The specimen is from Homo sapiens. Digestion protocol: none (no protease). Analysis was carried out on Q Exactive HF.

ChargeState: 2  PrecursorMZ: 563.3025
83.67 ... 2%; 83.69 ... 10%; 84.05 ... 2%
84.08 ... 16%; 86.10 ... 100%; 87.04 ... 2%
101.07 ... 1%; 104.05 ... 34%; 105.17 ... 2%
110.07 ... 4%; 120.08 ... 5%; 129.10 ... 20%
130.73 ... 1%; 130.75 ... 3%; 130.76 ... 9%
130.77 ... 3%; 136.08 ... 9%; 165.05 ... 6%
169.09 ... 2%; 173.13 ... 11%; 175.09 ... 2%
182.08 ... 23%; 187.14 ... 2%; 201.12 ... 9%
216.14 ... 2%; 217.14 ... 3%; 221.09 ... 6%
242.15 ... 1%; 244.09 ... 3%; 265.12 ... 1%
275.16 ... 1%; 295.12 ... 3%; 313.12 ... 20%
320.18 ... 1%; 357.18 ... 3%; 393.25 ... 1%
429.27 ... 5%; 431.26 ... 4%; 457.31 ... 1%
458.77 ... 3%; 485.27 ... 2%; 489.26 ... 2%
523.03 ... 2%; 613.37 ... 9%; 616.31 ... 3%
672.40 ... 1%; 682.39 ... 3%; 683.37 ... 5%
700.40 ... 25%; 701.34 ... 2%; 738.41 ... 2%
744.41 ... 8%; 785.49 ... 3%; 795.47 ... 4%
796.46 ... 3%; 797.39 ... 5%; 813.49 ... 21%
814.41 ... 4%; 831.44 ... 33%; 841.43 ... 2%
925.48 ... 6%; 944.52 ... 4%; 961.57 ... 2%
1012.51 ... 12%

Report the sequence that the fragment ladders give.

The precursor m/z of 563.3025 at charge 2+ translates to a neutral mass of 1124.590 Da.

The y ions, taken from the C-terminus, build up from water plus a proton (19.018):
y1 182.08: +163.06 = Y
y2 313.12: +131.04 = M
y? 797.39: +484.27 = a gap, not read here
y? 925.48: +128.09 = K
y? 1012.51: +87.03 = S
The last y ion falls 113.09 short of MH+, which corresponds to L/I

Here is the b series, read from the N-terminus and starting from a proton (1.007):
b2 201.12: +200.11 = a mass that would fit L/I + S, or T + V
b4 457.31: +256.19 = tentatively K + K
b6 700.40: +243.09 = a mass that would fit D + Q, or E + N, or G + W
b7 813.49: +113.09 = L/I
b8 944.52: +131.03 = M
From the last b ion to the whole peptide (MH+, less water): 163.07 = Y

From b 457.31, y 797.39 and the neutral mass: 128.09 = K

That gives LSKK<243.09>LMY; these steps do not settle the rest. Leu and Ile weigh the same, so both are written L.

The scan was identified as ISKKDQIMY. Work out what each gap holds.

DQ accounts for the 243.09 gap (calc. 243.086).
Total: 1124.590 Da calculated, 1124.590 Da from the precursor.

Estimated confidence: 99%
Marked peaks: 182.08 = y1 | 313.12 = y2 | 797.39 = y6 | 925.48 = y7 | 1012.51 = y8 | 201.12 = b2 | 457.31 = b4 | 700.40 = b6 | 813.49 = b7 | 944.52 = b8 | 682.39 = b6-H2O | 683.37 = b6-NH3 | 795.47 = b7-H2O | 796.46 = b7-NH3 | 173.13 = a2 | 672.40 = a6 | 785.49 = a7 | 242.15 = int(QI) | 244.09 = int(DQ) | 357.18 = int(DQI) | 84.05 = immonium Q-NH3 | 84.08 = immonium K-NH3 | 86.10 = immonium L/I | 101.07 = immonium Q | 104.05 = immonium M | 136.08 = immonium Y